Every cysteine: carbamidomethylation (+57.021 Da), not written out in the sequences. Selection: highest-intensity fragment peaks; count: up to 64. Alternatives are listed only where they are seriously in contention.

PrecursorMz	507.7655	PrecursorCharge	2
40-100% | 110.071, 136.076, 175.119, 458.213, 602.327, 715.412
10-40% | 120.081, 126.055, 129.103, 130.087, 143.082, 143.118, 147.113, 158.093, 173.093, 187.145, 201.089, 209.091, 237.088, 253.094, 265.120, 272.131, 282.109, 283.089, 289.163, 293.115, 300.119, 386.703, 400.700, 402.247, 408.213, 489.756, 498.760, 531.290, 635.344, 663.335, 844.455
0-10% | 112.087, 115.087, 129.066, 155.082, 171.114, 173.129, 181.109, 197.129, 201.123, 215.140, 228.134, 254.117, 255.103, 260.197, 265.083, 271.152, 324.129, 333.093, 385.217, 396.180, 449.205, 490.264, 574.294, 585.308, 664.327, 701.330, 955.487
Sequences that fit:
  (ac)-QEIAEINR [85%]
Mods: acetylation on the N-terminus
Molecular formula: C42H71N13O16
Precursor error: +2.2 ppm
Backbone bonds with an ion: 7 of 7
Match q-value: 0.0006
Peak annotations: 175.119 (y1), 289.163 (y2), 402.247 (y3), 531.290 (y4), 602.327 (y5), 715.412 (y6), 844.455 (y7), 300.119 (b2), 158.093 (y1-NH3), 271.152 (y2-H2O), 385.217 (y3-NH3), 282.109 (b2-H2O), 396.180 (b3-NH3), 143.082 (a1), 498.760 (precursor-H2O 2+), 112.087 (imm R-NH3)

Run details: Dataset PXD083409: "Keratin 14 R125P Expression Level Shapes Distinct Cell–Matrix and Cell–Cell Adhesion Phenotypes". This one is from Homo sapiens. Recorded for this sample: material: integrin adhesion complexes from keratinocytes; time: 72 h culture; extract: DTBP-crosslinked integrin adhesion complex isolation, in-gel trypsin digestion. Digestion of the proteins employed trypsin. Source instrument: Q Exactive HF.